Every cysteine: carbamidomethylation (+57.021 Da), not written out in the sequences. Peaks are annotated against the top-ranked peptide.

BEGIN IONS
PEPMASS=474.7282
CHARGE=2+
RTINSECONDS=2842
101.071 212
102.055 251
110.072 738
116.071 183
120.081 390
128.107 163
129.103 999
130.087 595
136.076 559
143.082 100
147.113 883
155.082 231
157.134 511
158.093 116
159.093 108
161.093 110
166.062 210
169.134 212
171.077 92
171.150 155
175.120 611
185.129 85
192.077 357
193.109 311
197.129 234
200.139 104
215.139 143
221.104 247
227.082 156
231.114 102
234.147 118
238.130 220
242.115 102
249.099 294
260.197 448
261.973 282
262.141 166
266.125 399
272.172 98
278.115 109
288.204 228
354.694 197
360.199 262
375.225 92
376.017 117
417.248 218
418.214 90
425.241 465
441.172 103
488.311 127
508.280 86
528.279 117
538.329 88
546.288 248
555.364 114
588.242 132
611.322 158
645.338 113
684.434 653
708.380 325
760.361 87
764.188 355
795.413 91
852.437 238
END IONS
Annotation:
y1 +K: 147.11
y2 +D: 262.14
y4 +FV: 508.28
y5 +H: 645.34
y6 +D: 760.36
b4: 441.17
b5 +F: 588.24
y1-H2O: 129.10
y1-NH3: 130.09
b2-H2O: 171.08
a2: 161.09
imm H: 110.07
imm F: 120.08
Putative peptide: STDHFVDK - 90%
Molecular formula: C41H61N11O15
Monoisotopic mass: 947.4349 Da
Mass error: +7.4 ppm
Taxon: Bombyx mori
Neutral mass: 947.442 Da
Stretches of unproven order: S1-T2

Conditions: The biological source of the sample is Bombyx mori. Recorded for this sample: material: whole animal; time: pupa, day 3 post-pupation; stage: pupa. Digestion enzyme: trypsin. Fragment spectra were generated by HCD and measured on Orbitrap Exploris 480.